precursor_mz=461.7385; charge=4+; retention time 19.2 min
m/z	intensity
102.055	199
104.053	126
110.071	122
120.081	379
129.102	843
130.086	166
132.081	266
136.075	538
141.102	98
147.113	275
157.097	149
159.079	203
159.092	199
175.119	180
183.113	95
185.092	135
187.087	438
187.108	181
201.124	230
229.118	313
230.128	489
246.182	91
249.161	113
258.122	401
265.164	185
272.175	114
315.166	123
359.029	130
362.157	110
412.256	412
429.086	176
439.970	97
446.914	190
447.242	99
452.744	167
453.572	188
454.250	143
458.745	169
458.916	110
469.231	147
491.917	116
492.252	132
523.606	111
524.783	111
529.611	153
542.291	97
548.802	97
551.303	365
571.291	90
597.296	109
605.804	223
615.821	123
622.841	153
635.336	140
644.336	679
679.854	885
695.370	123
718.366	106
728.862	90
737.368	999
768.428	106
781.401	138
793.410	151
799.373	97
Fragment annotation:
mz,ion
147.113,y1+
551.303,y10++
615.821,y11++
644.336,y12++
679.854,y13++
453.572,y13+++
737.368,y14++
491.917,y14+++
529.611,y15+++
258.122,b2+
129.102,y1-H2O+
130.086,y1-NH3+
635.336,y12-H2O++
728.862,y14-NH3++
230.128,a2+
102.055,immonium E
159.092,immonium W
492.252,y14+++ iso1
Possible sequences: {"AWLDAGEGGKARENLEK": "99%"}
Modified residues: none | Explained intensity: 45% | Backbone bonds with an ion: 7 of 16 | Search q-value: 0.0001 | Source protein: Tetratricopeptide TPR_2 repeat protein (Amuc_1716, B2UMH8) | Observed mass: 1842.925 Da | Order taken from the database: A1-W2, G8-E16

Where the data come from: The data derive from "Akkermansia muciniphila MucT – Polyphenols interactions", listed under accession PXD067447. Sample species: Akkermansia muciniphila ATCC BAA-835. Experimental condition: strain: MucT (ATCC BAA-835); material: cells; medium: basal medium; treatment: vehicle control; time: 12 h. Cleaved with trypsin. Instrument used: Orbitrap Exploris 480. Fragmentation used: HCD.